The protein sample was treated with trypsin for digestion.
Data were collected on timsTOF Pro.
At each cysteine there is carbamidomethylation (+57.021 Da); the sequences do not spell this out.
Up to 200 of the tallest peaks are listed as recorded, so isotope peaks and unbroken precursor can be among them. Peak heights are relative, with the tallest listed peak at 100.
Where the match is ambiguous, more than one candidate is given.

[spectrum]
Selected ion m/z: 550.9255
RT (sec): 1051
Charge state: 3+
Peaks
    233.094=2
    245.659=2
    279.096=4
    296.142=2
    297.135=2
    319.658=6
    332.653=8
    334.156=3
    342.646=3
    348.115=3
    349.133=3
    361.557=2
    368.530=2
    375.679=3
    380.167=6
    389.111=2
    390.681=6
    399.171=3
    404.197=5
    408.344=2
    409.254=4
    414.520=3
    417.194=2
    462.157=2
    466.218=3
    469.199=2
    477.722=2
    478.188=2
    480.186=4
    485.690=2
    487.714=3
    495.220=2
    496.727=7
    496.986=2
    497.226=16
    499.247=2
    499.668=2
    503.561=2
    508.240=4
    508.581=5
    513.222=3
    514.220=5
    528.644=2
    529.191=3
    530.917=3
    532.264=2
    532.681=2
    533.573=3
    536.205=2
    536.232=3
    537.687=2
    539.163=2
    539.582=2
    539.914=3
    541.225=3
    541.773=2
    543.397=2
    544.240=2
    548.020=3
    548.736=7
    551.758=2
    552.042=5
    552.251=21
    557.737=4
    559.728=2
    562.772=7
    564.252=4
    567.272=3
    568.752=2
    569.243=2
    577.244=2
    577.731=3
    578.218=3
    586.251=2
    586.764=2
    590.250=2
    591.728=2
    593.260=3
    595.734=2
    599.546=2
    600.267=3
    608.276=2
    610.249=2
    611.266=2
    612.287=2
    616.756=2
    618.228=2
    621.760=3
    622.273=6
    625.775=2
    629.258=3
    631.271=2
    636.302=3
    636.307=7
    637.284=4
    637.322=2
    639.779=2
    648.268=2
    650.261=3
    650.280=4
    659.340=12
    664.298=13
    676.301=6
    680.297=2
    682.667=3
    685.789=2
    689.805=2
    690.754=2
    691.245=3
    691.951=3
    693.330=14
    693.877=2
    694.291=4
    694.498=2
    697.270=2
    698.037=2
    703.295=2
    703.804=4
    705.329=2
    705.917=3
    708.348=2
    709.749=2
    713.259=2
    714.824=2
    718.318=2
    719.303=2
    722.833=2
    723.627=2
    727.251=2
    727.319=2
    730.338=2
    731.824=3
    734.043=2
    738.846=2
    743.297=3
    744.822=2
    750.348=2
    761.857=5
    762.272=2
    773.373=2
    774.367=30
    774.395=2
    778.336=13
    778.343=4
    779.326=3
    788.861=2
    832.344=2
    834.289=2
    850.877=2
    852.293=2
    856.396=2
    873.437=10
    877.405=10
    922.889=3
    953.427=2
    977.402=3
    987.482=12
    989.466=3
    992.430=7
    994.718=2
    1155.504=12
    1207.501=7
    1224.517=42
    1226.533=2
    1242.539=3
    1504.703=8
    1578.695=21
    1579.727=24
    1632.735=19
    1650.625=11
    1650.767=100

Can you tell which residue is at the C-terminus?
Lysine, written K.

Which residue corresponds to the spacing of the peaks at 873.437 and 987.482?
Gap: 114.045 | Match: asparagine (N) | Residue mass: 114.043

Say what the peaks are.
659.340 y5 | 774.367 y6 | 873.437 y7 | 987.482 y8 | 562.772 y9++ | 636.307 y10++ | 693.330 y11++ | 761.857 y12++ | 508.240 y12+++ | 1579.727 y13 | 380.167 b4 | 664.298 b6 | 332.653 b6++ | 778.336 b7 | 877.405 b8 | 992.430 b9 | 496.727 b9++ | 1155.504 b10 | 1242.539 b11 | 621.760 b11++ | 703.295 b12++ | 856.396 y7-NH3 | 1504.703 y12-H2O | 487.714 b9-H2O++ | 569.243 b10-H2O++ | 1224.517 b11-H2O | 694.291 b12-H2O++ | 636.302 a6 | 750.348 a7 | 1650.767 precursor | 513.222 int(NFHN) | 529.191 int(DYSY)

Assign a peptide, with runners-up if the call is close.
AGHNFHNVDYSYVK
Match probability: 0.99
Could also be: none in contention